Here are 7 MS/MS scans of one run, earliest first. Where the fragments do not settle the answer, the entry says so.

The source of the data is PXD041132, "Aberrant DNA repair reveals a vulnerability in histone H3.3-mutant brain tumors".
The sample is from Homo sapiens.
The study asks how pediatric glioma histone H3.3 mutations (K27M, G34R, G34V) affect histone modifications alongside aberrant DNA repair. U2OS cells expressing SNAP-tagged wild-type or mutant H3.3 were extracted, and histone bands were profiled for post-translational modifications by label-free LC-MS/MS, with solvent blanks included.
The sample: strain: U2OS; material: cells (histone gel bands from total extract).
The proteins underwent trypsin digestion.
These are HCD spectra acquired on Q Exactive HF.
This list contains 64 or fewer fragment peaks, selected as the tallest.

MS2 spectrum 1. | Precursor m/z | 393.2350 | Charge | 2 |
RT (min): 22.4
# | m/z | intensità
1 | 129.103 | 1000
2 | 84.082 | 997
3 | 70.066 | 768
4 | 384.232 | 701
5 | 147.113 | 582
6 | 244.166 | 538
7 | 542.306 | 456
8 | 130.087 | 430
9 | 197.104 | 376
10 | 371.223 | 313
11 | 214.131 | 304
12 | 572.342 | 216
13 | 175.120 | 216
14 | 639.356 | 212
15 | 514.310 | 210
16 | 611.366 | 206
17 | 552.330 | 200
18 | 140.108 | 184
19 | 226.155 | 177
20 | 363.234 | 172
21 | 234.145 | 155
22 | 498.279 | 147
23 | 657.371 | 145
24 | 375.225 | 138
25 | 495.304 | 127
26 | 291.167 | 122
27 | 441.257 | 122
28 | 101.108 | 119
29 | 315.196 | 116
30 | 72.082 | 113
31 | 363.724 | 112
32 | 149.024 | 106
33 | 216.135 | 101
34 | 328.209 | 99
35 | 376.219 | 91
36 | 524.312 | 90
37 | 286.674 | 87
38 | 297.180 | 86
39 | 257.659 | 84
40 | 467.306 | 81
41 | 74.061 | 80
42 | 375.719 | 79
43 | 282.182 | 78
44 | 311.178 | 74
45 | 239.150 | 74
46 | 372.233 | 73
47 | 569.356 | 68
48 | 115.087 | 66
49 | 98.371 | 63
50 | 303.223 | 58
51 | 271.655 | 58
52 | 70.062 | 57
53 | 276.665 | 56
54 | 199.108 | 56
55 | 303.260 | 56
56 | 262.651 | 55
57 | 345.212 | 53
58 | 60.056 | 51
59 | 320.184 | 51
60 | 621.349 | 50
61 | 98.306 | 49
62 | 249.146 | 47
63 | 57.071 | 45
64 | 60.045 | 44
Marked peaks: 147.113 = y1; 234.145 = y2; 291.167 = y3; 572.342 = y5; 286.674 = y5++; 214.131 = b2; 311.178 = b3; 495.304 = b4; 552.330 = b5; 276.665 = b5++; 639.356 = b6; 320.184 = b6++; 129.103 = y1-H2O; 130.087 = y1-NH3; 216.135 = y2-H2O; 197.104 = b2-NH3; 239.150 = b4-H2O++; 621.349 = b6-H2O; 467.306 = a4; 611.366 = a6; 384.232 = precursor-H2O++; 60.045 = imm S; 70.066 = imm P; 84.082 = imm K-NH3; 101.108 = imm K
Candidate peptides:
  GRPK(+56.03)GSK (prob. 90%)

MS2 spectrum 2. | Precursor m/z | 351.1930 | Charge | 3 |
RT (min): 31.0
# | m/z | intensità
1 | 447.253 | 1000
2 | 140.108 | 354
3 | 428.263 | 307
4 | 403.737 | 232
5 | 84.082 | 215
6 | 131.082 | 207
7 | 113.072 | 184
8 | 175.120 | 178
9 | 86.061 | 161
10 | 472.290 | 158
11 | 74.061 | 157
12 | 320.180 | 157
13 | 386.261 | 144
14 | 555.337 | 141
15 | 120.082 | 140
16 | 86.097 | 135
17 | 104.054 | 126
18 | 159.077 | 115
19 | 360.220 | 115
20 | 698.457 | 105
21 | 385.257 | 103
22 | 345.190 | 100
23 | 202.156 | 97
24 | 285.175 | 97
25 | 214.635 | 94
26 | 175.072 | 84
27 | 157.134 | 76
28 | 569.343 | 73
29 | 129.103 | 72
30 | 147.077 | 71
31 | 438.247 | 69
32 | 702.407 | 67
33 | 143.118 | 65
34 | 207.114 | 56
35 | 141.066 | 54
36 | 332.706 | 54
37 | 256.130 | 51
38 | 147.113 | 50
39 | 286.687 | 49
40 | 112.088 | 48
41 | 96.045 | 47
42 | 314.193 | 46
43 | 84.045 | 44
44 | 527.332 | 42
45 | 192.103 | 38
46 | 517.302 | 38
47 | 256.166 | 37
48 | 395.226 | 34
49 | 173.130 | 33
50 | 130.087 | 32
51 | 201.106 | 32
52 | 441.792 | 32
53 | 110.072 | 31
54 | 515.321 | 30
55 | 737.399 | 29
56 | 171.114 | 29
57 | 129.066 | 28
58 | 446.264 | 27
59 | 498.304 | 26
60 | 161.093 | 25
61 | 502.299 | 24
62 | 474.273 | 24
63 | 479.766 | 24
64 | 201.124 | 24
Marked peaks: 175.120 = y1; 286.687 = y4++; 360.220 = y5++; 403.737 = y6++; 447.253 = y7++; 159.077 = b2; 314.193 = y2-NH3; 555.337 = y4-NH3; 702.407 = y5-NH3; 395.226 = y6-NH3++; 438.247 = y7-H2O++; 141.066 = b2-H2O; 131.082 = a2; 345.190 = precursor-H2O+++; 74.061 = imm T; 112.088 = imm R-NH3; 120.082 = imm F
Candidate peptides:
  GTSSFGK(+56.03)RR (prob. 90%)

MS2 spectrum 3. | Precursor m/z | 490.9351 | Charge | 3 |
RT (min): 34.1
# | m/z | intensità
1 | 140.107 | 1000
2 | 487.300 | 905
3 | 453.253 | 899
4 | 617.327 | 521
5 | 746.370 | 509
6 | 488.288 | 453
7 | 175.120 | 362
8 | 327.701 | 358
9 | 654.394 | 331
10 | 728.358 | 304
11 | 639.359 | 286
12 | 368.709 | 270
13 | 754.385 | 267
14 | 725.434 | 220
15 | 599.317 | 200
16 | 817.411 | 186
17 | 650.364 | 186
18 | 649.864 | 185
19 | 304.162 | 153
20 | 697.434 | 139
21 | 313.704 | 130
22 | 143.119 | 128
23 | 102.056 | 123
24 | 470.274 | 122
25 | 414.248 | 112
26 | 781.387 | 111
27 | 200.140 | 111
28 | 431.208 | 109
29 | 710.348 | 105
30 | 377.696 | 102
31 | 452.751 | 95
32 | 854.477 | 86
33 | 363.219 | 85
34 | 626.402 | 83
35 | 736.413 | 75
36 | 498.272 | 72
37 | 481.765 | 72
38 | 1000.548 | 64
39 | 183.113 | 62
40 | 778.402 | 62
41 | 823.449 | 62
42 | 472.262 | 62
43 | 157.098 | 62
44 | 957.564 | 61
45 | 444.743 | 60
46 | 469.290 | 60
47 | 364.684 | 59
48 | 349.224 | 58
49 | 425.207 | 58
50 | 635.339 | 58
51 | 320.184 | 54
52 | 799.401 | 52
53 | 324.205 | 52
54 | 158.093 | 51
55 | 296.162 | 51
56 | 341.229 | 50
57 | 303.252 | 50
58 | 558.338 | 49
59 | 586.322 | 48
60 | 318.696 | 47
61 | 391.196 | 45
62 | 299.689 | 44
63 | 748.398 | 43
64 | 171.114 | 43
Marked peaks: 175.120 = y1; 488.288 = y3; 617.327 = y4; 746.370 = y5; 817.411 = y6; 157.098 = b2++; 654.394 = b5; 327.701 = b5++; 725.434 = b6; 363.219 = b6++; 854.477 = b7; 158.093 = y1-NH3; 470.274 = y3-H2O; 599.317 = y4-H2O; 728.358 = y5-H2O; 364.684 = y5-H2O++; 799.401 = y6-H2O; 296.162 = b2-NH3; 318.696 = b5-H2O++; 697.434 = a6; 102.056 = imm E
Candidate peptides:
  QK(+56.03)LIDAEEEK(+56.03)R (prob. 85%)
  something unlisted (prob. 15%)

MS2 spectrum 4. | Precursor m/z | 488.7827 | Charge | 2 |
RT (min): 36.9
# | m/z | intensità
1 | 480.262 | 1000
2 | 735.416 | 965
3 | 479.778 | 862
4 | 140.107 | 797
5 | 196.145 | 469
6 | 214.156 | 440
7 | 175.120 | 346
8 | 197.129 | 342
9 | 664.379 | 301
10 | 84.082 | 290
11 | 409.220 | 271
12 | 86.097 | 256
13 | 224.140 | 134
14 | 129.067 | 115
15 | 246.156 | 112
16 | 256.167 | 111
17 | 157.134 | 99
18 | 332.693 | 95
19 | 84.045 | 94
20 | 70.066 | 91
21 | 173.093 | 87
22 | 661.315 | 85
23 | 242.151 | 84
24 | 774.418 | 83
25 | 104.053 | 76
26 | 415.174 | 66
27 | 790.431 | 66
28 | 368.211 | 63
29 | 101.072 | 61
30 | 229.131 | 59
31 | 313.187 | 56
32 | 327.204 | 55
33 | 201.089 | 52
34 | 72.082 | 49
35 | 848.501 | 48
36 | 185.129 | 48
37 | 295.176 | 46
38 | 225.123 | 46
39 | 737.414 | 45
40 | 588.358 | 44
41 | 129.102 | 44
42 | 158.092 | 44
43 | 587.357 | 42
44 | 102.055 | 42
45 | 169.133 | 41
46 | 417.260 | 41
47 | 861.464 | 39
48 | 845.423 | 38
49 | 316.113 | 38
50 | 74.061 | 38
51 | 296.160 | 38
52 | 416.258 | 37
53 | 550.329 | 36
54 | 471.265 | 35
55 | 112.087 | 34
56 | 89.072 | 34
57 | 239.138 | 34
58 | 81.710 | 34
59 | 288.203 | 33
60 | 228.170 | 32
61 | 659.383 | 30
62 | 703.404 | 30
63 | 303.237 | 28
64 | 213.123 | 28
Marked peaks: 175.120 = y1; 246.156 = y2; 409.220 = y3; 480.262 = y4; 664.379 = y5; 332.693 = y5++; 735.416 = y6; 368.211 = y6++; 848.501 = y7; 242.151 = b2; 313.187 = b3; 158.092 = y1-NH3; 229.131 = y2-NH3; 224.140 = b2-H2O; 225.123 = b2-NH3; 295.176 = b3-H2O; 296.160 = b3-NH3; 101.072 = a1; 214.156 = a2; 479.778 = precursor-H2O++; 157.134 = internal IA-CO; 185.129 = internal IA; 228.170 = internal AK(+56.03)-CO; 256.167 = internal AK(+56.03); 327.204 = internal AK(+56.03)A; 84.045 = imm Q-NH3; 86.097 = imm L/I; 112.087 = imm R-NH3
Candidate peptides:
  QIAK(+56.03)AYAR (prob. 90%)

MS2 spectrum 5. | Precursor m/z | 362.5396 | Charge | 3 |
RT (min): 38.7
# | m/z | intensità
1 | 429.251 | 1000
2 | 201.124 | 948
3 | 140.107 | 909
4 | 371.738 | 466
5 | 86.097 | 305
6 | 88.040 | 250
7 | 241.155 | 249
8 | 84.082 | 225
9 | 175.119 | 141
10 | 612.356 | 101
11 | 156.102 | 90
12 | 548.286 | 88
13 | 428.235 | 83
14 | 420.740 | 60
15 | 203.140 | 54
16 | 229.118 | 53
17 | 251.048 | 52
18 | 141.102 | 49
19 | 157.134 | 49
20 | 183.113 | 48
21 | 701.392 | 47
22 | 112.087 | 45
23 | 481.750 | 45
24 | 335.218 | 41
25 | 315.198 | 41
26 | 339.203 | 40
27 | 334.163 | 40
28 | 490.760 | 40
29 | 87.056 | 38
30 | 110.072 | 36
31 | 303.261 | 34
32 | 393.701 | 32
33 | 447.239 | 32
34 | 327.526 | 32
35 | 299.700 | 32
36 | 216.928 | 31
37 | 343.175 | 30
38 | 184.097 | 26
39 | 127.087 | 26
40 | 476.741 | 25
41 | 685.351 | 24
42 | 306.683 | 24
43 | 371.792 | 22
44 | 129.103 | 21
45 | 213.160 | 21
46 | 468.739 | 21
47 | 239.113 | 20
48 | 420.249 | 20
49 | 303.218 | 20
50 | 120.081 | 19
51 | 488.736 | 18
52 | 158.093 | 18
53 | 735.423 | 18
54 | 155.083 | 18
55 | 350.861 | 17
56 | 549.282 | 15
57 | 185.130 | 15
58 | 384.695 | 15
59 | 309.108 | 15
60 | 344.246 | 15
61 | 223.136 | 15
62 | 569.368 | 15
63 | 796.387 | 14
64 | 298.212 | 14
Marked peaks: 175.119 = y1; 223.136 = y3++; 315.198 = y4++; 371.738 = y5++; 429.251 = y6++; 229.118 = b2; 158.093 = y1-NH3; 428.235 = y3-NH3; 612.356 = y4-NH3; 306.683 = y4-NH3++; 420.249 = y6-H2O++; 420.740 = y6-NH3++; 88.040 = a1; 201.124 = a2; 298.212 = internal LK(+56.03); 86.097 = imm L/I; 87.056 = imm N; 112.087 = imm R-NH3
Candidate peptides:
  DIDLK(+56.03)NRR (prob. 90%)

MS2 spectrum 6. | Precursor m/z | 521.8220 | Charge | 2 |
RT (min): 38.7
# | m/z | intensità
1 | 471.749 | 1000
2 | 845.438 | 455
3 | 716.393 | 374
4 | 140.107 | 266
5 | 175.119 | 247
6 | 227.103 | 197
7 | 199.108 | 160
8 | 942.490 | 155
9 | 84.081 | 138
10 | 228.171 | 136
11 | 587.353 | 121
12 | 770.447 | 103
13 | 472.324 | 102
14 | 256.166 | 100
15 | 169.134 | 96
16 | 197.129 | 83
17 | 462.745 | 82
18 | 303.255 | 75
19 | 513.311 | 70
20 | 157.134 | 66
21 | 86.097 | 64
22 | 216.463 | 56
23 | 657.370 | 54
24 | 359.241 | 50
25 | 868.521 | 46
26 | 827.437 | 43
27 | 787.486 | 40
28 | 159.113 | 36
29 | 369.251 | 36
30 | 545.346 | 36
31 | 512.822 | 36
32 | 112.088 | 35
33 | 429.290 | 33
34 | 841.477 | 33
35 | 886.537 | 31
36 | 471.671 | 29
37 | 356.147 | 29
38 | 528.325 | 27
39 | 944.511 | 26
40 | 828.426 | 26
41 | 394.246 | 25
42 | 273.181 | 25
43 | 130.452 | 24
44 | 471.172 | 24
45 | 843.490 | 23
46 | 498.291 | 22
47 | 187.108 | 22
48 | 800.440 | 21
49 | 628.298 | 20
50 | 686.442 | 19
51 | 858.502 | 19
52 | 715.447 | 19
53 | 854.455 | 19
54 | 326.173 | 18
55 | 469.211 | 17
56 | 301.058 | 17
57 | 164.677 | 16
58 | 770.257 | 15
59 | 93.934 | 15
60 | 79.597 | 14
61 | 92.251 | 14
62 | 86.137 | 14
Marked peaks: 175.119 = y1; 545.346 = y4; 273.181 = y4++; 787.486 = y6; 394.246 = y6++; 858.502 = y7; 256.166 = b2; 369.251 = b3; 498.291 = b4; 868.521 = b7; 528.325 = y4-NH3; 657.370 = y5-NH3; 770.447 = y6-NH3; 841.477 = y7-NH3; 157.134 = a1; 228.171 = a2; 512.822 = precursor-H2O++; 513.311 = precursor-NH3++; 86.097 = imm L/I; 112.088 = imm R-NH3
Candidate peptides:
  K(+56.03)ALETLRR (prob. 40%)
  K(+56.03)AIETLRR (prob. 40%)
  (+56.03)-KALETLRR (prob. 5%)

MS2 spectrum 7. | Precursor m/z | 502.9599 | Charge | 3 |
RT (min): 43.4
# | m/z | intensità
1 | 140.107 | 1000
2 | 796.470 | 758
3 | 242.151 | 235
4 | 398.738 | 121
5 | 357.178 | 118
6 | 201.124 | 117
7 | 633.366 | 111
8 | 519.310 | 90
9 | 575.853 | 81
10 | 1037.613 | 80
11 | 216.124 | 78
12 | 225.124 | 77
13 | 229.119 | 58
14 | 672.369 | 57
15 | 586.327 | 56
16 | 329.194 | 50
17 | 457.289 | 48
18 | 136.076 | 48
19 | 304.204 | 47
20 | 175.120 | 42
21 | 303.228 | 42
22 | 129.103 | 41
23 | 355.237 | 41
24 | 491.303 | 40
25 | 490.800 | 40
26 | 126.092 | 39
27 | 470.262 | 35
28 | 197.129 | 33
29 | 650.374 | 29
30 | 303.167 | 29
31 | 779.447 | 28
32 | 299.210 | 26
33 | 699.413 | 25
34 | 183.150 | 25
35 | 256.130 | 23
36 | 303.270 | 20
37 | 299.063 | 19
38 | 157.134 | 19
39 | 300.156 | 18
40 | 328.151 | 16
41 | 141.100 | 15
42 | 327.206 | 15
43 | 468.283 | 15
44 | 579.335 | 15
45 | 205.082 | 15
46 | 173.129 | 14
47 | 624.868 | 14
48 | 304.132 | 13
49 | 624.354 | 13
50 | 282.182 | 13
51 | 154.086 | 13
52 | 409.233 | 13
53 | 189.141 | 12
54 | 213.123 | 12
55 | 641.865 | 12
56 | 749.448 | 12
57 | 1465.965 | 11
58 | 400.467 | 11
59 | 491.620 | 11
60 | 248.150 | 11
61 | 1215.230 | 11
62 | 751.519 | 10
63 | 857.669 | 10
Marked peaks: 175.120 = y1; 329.194 = y3; 457.289 = y4; 586.327 = y5; 699.413 = y6; 796.470 = y7; 398.738 = y7++; 490.800 = y8++; 1037.613 = y9; 519.310 = y9++; 575.853 = y10++; 633.366 = y11++; 242.151 = b2; 357.178 = b3; 470.262 = b4; 779.447 = y7-NH3; 225.124 = b2-NH3; 201.124 = internal DI-CO; 229.119 = internal DI; 282.182 = internal K(+56.03)P; 300.156 = internal K(+56.03)D; 355.237 = internal IGK(+56.03); 468.283 = internal PIEK; 491.303 = y8++ iso1
Candidate peptides:
  GK(+56.03)DIGK(+56.03)PIEKGPR (prob. 90%)